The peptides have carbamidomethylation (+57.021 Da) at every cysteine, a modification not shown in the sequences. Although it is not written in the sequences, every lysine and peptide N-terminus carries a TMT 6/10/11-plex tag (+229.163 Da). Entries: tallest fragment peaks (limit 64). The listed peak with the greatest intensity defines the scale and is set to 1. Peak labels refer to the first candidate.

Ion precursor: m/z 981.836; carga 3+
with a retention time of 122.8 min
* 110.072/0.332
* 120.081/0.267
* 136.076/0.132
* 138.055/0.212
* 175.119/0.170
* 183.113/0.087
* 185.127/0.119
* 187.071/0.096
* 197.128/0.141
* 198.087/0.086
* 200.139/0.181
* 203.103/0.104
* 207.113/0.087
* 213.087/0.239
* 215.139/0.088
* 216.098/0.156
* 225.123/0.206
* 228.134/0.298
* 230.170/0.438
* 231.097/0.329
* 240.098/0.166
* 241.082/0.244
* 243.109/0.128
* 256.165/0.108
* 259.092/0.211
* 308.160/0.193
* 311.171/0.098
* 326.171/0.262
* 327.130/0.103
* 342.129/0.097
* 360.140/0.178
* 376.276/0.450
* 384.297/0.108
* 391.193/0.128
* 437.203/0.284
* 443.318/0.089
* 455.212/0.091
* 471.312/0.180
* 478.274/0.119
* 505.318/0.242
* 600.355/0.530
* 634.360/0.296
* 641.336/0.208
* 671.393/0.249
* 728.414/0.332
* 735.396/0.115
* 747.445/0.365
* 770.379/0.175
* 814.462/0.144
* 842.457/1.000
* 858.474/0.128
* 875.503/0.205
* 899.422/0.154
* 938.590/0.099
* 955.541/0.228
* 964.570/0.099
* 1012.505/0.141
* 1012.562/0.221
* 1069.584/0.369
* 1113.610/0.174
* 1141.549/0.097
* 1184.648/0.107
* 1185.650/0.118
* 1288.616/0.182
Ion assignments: 175.119 y(1) +R | 391.193 y(3) +SE | 641.336 y(5) +HI | 770.379 y(6) +E | 899.422 y(7) +E | 1012.505 y(8) +I | 1141.549 y(9) +E | 1288.616 y(10) +F | 471.312 b(3) +AGI | 600.355 b(4) +E | 671.393 b(5) +A | 728.414 b(6) +G | 842.457 b(7) +N | 955.541 b(8) +I | 1069.584 b(9) +N | 443.318 a(3) | 814.462 a(7) | 243.109 internal AGN | 110.072 immonium H | 120.081 immonium F | 230.170 intact tag
Best hit: AGIEAGNINITSGEVFEIEEHISER
Estimated probability: 99%
Alternatives: none
From protein: U4/U6 small nuclear ribonucleoprotein Prp4 (PRPF4, O43172) | Location: 58-82 | Species: Homo sapiens | Measured neutral mass: 2942.486 Da

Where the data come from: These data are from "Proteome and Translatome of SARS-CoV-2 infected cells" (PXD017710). Species sampled: Homo sapiens. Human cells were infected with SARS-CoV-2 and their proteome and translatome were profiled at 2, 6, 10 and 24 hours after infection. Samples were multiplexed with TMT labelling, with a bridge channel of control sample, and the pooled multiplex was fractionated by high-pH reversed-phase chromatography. Conditions of this sample: run type: fraction series; material: cells; fraction: 3. The digestion used trypsin. Acquisition: HCD on Q Exactive HF.